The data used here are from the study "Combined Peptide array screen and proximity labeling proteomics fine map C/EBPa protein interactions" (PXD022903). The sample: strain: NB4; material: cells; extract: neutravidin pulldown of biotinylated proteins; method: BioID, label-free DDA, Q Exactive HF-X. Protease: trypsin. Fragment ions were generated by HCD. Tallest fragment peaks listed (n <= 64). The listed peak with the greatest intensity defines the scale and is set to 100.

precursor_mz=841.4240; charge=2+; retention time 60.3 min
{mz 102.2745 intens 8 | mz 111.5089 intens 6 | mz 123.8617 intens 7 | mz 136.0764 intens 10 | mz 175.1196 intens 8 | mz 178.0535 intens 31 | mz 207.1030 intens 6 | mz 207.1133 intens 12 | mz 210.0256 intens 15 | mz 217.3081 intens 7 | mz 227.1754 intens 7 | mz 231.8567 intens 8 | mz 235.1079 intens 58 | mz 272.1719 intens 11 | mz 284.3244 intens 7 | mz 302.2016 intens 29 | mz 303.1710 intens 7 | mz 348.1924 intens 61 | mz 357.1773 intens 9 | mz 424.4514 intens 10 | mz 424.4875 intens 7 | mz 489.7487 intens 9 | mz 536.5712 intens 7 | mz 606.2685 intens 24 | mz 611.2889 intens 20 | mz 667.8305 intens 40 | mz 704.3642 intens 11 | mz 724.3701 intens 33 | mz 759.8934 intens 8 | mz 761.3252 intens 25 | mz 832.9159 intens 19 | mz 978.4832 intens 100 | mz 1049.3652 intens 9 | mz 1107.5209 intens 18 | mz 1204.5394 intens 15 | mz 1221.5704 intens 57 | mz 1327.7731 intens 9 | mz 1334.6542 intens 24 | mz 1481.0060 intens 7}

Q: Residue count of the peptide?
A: Residue count: 14.

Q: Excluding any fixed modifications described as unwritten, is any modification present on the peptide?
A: None.

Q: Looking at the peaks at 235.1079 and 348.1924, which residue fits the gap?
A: The gap comes to 113.0845. The residue that fits is leucine or isoleucine (L/I), residue mass 113.0841.

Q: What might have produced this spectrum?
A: YAILNEPFKGEMNR
How sure: 99%

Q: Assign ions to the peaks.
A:
978.4832  y8+
348.1924  b3+
235.1079  b2+
1221.5704  y10+
667.8305  y11++
724.3701  y12++
606.2685  y5+
1334.6542  y11+
611.2889  y10++
832.9159  precursor-NH3++
1107.5209  y9+
1204.5394  y10-NH3+
207.1133  a2+
704.3642  b6+
136.0764  imm Y
357.1773  internal LNE
489.7487  y8++
175.1196  y1+
759.8934  y13++
227.1754  internal IL

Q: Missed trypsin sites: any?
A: 1 skipped, after K9.